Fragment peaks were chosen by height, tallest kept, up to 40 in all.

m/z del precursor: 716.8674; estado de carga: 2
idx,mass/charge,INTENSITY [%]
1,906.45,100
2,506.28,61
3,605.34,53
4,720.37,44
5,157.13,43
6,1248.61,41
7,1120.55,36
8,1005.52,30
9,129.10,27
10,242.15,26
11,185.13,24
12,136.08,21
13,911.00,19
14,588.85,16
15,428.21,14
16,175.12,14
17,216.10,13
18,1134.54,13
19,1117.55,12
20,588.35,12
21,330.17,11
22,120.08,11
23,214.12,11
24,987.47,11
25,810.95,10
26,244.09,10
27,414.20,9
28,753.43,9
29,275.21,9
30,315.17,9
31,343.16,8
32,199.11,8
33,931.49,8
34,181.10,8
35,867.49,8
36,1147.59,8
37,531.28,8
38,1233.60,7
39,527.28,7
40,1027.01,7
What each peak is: y1 +R = 175.12 | y4 +PAY = 506.28 | y5 +V = 605.34 | y6 +D = 720.37 | y7 +W = 906.45 | y8 +V = 1005.52 | y9 +D = 1120.55 | y11 +GA = 1248.61 | b2 +AL = 185.13 | b3 +G = 242.15 | b5 +AD = 428.21 | b6 +V = 527.28 | a2 = 157.13 | int GAD = 244.09 | int GADV = 343.16 | imm(Y) = 136.08
Proposed sequence: ALGADVWDVPAYR
Match confidence: very high, 99%
Alternative assignments: nothing close
PTMs: none
Molecular formula: C66H97N17O19
Calculated mass: 1431.7147 Da
Mass error: +3.9 ppm
Matched intensity: 67%
From protein: uroporphyrinogen-III C-methyltransferase (DEACI_2418, A0A8S0X5L2)
Location: 402-414
Organism: Acididesulfobacillus acetoxydans
Order taken from the database: A1-L2, P10-Y12

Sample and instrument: Taxon: Acididesulfobacillus acetoxydans. Sample details: strain: DSM 29876; material: cells; medium: anoxic basal medium with glycerol and yeast extract; time: mid-exponential phase; treatment: sulfate as electron acceptor (20 mM sulfate). Proteins were digested with trypsin. MS2 spectra: HCD, acquired on Orbitrap Exploris 480.